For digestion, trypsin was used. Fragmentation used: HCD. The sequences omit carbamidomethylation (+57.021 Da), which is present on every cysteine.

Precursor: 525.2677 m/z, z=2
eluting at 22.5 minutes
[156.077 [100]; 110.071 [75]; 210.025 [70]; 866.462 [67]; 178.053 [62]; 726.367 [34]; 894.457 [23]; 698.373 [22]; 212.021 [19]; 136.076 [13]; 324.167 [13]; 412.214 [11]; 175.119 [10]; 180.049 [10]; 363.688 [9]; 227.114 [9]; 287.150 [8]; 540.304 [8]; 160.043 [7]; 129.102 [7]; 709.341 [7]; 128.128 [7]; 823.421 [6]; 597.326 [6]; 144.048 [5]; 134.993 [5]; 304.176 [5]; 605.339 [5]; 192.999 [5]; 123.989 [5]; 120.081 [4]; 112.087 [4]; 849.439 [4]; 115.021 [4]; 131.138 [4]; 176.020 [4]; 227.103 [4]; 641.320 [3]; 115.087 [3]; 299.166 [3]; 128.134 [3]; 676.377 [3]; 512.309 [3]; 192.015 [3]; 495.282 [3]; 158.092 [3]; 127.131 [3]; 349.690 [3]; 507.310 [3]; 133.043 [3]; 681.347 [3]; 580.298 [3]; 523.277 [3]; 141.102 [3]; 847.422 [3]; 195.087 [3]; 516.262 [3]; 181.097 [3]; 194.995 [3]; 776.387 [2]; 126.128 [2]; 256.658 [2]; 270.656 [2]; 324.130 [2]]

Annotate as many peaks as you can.
y_1: 156.077
y_2: 227.114
y_3: 324.167
b_2: 304.176
b_4: 540.304
b_4^2: 270.656
b_5: 597.326
b_5^2: 299.166
b_6: 726.367
b_6^2: 363.688
b_7: 823.421
b_7^2: 412.214
b_8: 894.457
b_2-17: 287.150
b_4-17: 523.277
b_5-17: 580.298
b_6-17: 709.341
a_4: 512.309
a_6: 698.373
a_8: 866.462
prec-18^2: 516.262
int(HG): 195.087
int(EP): 227.103
int(HGE): 324.130
imm(H): 110.071
imm(R-17): 112.087
imm(F): 120.081

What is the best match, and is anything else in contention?
- FRVHGEPAH - 0.99